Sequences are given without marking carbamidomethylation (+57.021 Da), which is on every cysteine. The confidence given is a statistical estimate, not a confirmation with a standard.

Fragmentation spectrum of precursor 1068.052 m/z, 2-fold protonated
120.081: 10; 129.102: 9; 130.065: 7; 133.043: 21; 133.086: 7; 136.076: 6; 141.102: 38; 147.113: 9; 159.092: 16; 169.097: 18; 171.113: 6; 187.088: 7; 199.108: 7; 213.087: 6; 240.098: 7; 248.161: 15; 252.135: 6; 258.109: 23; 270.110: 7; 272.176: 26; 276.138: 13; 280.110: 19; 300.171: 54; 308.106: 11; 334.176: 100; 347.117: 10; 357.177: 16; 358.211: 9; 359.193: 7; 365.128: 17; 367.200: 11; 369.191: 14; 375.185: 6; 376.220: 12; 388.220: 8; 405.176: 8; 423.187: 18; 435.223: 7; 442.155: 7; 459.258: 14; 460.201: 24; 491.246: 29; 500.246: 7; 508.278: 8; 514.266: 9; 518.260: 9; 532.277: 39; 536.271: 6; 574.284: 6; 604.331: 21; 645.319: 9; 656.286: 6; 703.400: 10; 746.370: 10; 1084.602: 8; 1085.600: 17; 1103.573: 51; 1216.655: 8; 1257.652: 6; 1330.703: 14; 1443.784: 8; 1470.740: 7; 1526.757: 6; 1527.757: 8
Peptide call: SSTVSTEINLPFITADASGPK
How sure: 99%
Also possible: none close
Elemental formula: C93H151N23O34
Calculated monoisotopic mass: 2134.0794 Da
From protein: Import motor subunit, mitochondrial (SSC1, P0CS90)
Residues: 297-317
Organism: Saccharomyces cerevisiae
Termini: one end was not made by the enzyme
Residues the ladder does not order: S1-V4, S5-E7, P11-I13, S18-P20
Peaks accounted for:
120.08  Imm-F
129.10  y1-H2O
147.11  y1
258.11  b3-H2O
357.18  b4-H2O
358.21  LPF internal
375.19  b4
388.22  y4
459.26  y5
574.28  y6
645.32  y7
746.37  y8
1103.57  y11
1216.66  y12
1330.70  y13
1443.78  y14

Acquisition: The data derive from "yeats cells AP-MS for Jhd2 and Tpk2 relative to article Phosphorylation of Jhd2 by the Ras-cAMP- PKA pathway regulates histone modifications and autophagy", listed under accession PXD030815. Species of origin: Saccharomyces cerevisiae. Recorded for this sample: material: affinity-purified protein complexes from cell lysate; medium: YPD rich medium; time: grown to OD600 1.0; extract: anti-FLAG or IgG bead affinity purification, on-bead trypsin digest. Proteolysis was carried out with trypsin. MS instrument: Q Exactive HF | fragmentation: HCD.